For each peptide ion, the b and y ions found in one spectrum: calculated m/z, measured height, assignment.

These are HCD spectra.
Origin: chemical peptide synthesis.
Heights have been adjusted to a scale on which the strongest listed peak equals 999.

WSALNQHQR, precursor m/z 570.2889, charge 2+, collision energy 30
1) [175.119, 220] y1
2) [274.119, 220] b2
3) [303.178, 370] y2
4) [341.673, 110] y5^2
5) [345.156, 210] b3
6) [398.215, 180] y6^2
7) [433.733, 649] y7^2
8) [440.236, 370] y3
9) [458.240, 20] b4
10) [477.249, 729] y8^2
11) [568.295, 310] y4
12) [572.283, 20] b5
13) [682.338, 999] y5
14) [795.422, 599] y6
15) [837.400, 80] b7
16) [866.459, 949] y7
17) [953.491, 839] y8
18) [965.459, 40] b8

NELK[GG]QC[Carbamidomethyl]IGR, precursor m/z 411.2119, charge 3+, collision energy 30
1) [175.119, 200] y1
2) [232.140, 999] y2
3) [244.093, 260] b2
4) [253.131, 80] y4^2
5) [300.161, 20] b4^2
6) [317.160, 40] y5^2
7) [345.224, 589] y3
8) [357.177, 120] b3
9) [438.229, 190] y6^2
10) [494.771, 110] y7^2
11) [505.255, 889] y4
12) [633.314, 679] y5
13) [875.452, 120] y6

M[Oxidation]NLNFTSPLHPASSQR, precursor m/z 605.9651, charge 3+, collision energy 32
1) [175.119, 40] y1
2) [262.086, 260] b2
3) [323.169, 70] y6^2
4) [375.170, 130] b3
5) [390.210, 10] y3
6) [391.699, 140] y7^2
7) [477.242, 50] y4
8) [489.213, 10] b4
9) [496.767, 240] y9^2
10) [540.283, 160] y10^2
11) [548.279, 40] y5
12) [590.807, 170] y11^2
13) [645.331, 999] y6
14) [664.341, 170] y12^2
15) [721.363, 210] y13^2
16) [777.905, 80] y14^2
17) [782.390, 160] y7
18) [834.926, 30] y15^2
19) [895.474, 50] y8
20) [992.527, 240] y9
21) [1079.559, 110] y10
22) [1180.607, 80] y11

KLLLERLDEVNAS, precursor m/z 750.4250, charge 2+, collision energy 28
1) [106.050, 30] y1
2) [177.087, 110] y2
3) [242.186, 140] b2
4) [291.130, 140] y3
5) [355.270, 120] b3
6) [390.198, 30] y4
7) [468.354, 60] b4
8) [491.308, 110] b8^2
9) [519.241, 20] y5
10) [555.830, 330] b9^2
11) [597.397, 30] b5
12) [605.364, 380] b10^2
13) [662.385, 999] b11^2
14) [697.904, 829] b12^2
15) [753.498, 50] b6
16) [866.582, 40] b7
17) [903.453, 50] y8
18) [981.609, 130] b8
19) [1032.496, 100] y9
20) [1110.652, 190] b9
21) [1145.580, 140] y10
22) [1209.720, 210] b10
23) [1258.664, 220] y11
24) [1323.763, 50] b11
25) [1371.748, 70] y12

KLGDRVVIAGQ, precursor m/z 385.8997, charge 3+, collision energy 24
1) [147.076, 410] y1
2) [204.098, 200] y2
3) [242.186, 40] b2
4) [275.135, 40] y3
5) [335.206, 50] b6^2
6) [384.740, 450] b7^2
7) [441.282, 879] b8^2
8) [476.801, 939] b9^2
9) [487.287, 40] y5
10) [505.311, 999] b10^2
11) [570.336, 100] b5
12) [768.473, 150] b7

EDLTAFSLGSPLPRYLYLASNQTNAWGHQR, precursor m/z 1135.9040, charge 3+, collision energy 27
1) [175.119, 166] y1
2) [245.077, 333] b2
3) [303.178, 250] y2
4) [358.161, 250] b3
5) [440.236, 83] y3
6) [459.209, 250] b4
7) [497.258, 500] y4
8) [530.246, 333] b5
9) [606.287, 83] y10^2
10) [649.803, 166] y11^2
11) [677.314, 250] b6
12) [683.337, 250] y5
13) [685.321, 166] y12^2
14) [754.374, 166] y6
15) [764.346, 166] b7
16) [868.417, 250] y7
17) [934.452, 83] b9
18) [969.465, 333] y8
19) [1021.484, 83] b10
20) [1054.557, 166] b19^2
21) [1088.046, 166] y18^2
22) [1097.524, 166] y9
23) [1193.114, 583] y20^2
24) [1211.566, 166] y10
25) [1236.630, 250] y21^2
26) [1265.141, 999] y22^2
27) [1298.599, 333] y11
28) [1321.683, 333] y23^2
29) [1365.199, 666] y24^2
30) [1369.636, 250] y12
31) [1438.733, 416] y25^2
32) [1474.252, 166] y26^2
33) [1483.738, 83] b27^2
34) [1524.776, 83] y27^2

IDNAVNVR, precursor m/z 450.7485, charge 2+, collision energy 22
1) [175.119, 60] y1
2) [229.118, 669] b2
3) [274.187, 50] y2
4) [336.693, 130] y6^2
5) [343.161, 200] b3
6) [388.230, 390] y3
7) [394.206, 30] y7^2
8) [414.198, 170] b4
9) [487.299, 629] y4
10) [513.267, 40] b5
11) [558.336, 310] y5
12) [672.379, 999] y6
13) [787.406, 719] y7

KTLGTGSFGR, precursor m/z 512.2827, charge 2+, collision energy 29
1) [175.119, 30] y1
2) [230.150, 140] b2
3) [232.140, 10] y2
4) [343.234, 50] b3
5) [379.209, 20] y3
6) [400.255, 20] b4
7) [448.235, 10] y9^2
8) [466.241, 30] y4
9) [501.303, 30] b5
10) [523.262, 190] y5
11) [624.310, 150] y6
12) [681.331, 689] y7
13) [794.416, 999] y8
14) [849.446, 10] b9
15) [895.463, 999] y9

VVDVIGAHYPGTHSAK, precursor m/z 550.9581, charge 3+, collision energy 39
1) [147.113, 180] y1
2) [199.144, 260] b2
3) [218.150, 90] y2
4) [305.182, 220] y3
5) [314.171, 290] b3
6) [442.241, 120] y4
7) [499.246, 50] y9^2
8) [543.289, 60] y5
9) [563.275, 70] y11^2
10) [600.310, 80] y6
11) [619.817, 80] y12^2
12) [669.352, 20] y13^2
13) [697.363, 999] y7
14) [726.865, 50] y14^2
15) [860.426, 300] y8
16) [997.485, 110] y9
17) [1068.522, 50] y10
18) [1125.544, 160] y11

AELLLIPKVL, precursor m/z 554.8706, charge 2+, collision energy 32
1) [132.102, 40] y1
2) [201.087, 579] b2
3) [231.170, 20] y2
4) [314.171, 549] b3
5) [359.265, 60] y3
6) [427.255, 200] b4
7) [456.318, 999] y4
8) [540.339, 120] b5
9) [569.402, 290] y5
10) [653.423, 30] b6
11) [682.486, 220] y6
12) [795.570, 140] y7
13) [908.654, 50] y8
14) [977.639, 20] b9

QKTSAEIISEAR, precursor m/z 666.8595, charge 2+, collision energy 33
1) [175.119, 110] y1
2) [246.156, 260] y2
3) [257.161, 70] b2
4) [358.208, 60] b3
5) [375.199, 30] y3
6) [462.231, 200] y4
7) [575.315, 320] y5
8) [602.830, 70] y11^2
9) [688.399, 320] y6
10) [817.441, 420] y7
11) [888.479, 270] y8
12) [975.511, 579] y9
13) [1076.558, 999] y10
14) [1204.653, 10] y11

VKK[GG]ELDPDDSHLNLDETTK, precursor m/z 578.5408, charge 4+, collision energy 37
1) [147.113, 480] y1
2) [248.160, 579] y2
3) [349.208, 410] y3
4) [356.721, 60] b5^2
5) [414.235, 210] b6^2
6) [470.309, 60] b3
7) [478.251, 360] y4
8) [495.567, 150] y13^3
9) [535.777, 200] y9^2
10) [579.293, 200] y10^2
11) [593.278, 470] y5
12) [599.351, 260] b4
13) [636.807, 100] y11^2
14) [694.320, 480] y12^2
15) [706.362, 280] y6
16) [712.435, 170] b5
17) [742.847, 829] y13^2
18) [800.360, 150] y14^2
19) [803.397, 70] b13^2
20) [820.405, 999] y7
21) [827.462, 150] b6
22) [921.424, 70] y16^2
23) [933.489, 639] y8
24) [1070.548, 180] y9
25) [1157.580, 70] y10
26) [1387.634, 60] y12

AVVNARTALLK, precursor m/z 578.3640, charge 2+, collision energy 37
1) [147.113, 629] y1
2) [171.113, 490] b2
3) [260.197, 300] y2
4) [270.181, 30] b3
5) [373.281, 50] y3
6) [384.224, 10] b4
7) [392.227, 50] b8^2
8) [443.777, 50] y8^2
9) [493.311, 260] y9^2
10) [542.846, 80] y10^2
11) [611.362, 60] b6
12) [701.467, 60] y6
13) [712.410, 100] b7
14) [772.504, 110] y7
15) [783.447, 410] b8
16) [886.547, 529] y8
17) [896.531, 999] b9
18) [985.615, 679] y9
19) [1009.615, 350] b10
20) [1084.684, 20] y10